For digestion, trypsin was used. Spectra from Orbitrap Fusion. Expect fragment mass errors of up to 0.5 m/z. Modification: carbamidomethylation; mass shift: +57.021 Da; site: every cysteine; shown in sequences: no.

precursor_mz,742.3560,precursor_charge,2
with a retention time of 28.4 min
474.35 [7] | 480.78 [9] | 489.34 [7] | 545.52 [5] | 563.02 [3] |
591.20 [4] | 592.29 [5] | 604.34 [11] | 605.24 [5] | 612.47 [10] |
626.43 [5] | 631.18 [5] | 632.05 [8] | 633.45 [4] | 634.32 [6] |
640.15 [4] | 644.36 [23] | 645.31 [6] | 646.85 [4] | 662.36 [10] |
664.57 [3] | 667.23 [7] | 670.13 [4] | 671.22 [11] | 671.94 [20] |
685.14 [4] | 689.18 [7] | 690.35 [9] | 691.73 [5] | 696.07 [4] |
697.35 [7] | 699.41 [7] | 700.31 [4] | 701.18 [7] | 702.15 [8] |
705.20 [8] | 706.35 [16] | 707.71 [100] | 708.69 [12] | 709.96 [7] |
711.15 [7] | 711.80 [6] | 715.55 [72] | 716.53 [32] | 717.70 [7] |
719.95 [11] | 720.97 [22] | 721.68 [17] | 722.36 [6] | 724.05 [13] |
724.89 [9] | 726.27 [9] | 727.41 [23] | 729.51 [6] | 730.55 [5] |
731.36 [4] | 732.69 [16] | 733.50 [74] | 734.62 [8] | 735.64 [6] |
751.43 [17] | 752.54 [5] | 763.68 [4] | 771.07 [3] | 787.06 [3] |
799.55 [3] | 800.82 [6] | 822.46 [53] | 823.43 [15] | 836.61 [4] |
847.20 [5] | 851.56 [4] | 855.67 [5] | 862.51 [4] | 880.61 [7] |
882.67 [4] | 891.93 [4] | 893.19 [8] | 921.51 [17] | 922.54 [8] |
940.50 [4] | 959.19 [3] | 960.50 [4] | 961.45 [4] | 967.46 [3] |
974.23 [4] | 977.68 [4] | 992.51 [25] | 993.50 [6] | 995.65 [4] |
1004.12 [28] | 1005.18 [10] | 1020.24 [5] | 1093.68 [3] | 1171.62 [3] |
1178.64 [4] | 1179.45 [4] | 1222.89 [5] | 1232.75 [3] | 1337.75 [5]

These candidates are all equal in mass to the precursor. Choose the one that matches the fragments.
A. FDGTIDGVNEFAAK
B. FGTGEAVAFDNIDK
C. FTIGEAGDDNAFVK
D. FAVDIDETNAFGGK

Choice B (FGTGEAVAFDNIDK). Tally of matched b and y ions: 2 for A, 15 for B, 2 for C and 4 for D.

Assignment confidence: 99%
Fragment matches: 733.50 = precursor-18^2+, 822.46 = y(7), 992.51 = y(9), 644.36 = b(7)-18, 921.51 = y(8), 751.43 = y(6), 823.43 = y(7) 13C, 604.34 = y(5), 662.36 = b(7), 922.54 = y(8) 13C, 880.61 = b(9), 489.34 = y(4), 993.50 = y(9) 13C, 645.31 = b(7)-18 13C, 752.54 = y(6) 13C, 605.24 = y(5) 13C, 1337.75 = b(13), 1178.64 = y(11), 1179.45 = y(11) 13C, 862.51 = b(9)-18